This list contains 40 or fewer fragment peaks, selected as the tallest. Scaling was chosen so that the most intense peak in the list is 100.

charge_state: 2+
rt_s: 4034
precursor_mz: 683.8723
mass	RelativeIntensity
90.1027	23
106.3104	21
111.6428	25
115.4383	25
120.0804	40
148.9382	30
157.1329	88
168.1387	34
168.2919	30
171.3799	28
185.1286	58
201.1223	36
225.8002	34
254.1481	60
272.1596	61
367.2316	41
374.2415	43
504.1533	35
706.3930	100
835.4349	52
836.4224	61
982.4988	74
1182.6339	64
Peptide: ALSLFEFGQGVAK
Posterior probability: 99%
Mods: none
Calculated mass: 1365.7293 Da
Error: +0.6 ppm
Intensity explained: 67%
Bonds covered: 6 of 12
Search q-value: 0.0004
Order taken from the database: A1-L2, F7-Q9, G10-K13
Peaks accounted for:
  120.08 imm F
  157.13 a(2)
  185.13 b(2)
  201.12 y(2)-NH3
  254.15 b(3)-H2O
  272.16 b(3)
  367.23 b(4)-H2O
  374.24 y(4)
  706.39 y(7)
  835.43 y(8)
  982.50 y(9)
  1182.63 y(11)

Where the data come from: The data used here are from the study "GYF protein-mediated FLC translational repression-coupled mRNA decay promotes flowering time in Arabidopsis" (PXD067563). Biological source: Arabidopsis thaliana. Recorded for this sample: material: seedlings; time: 1 week old; genotype: wild type; treatment: GFP-Trap pull-down; extract: GFP-Trap immunoprecipitate, on-bead digest. The protein sample was treated with trypsin for digestion. Mass spectrometer: Orbitrap Eclipse. Fragmentation method: HCD.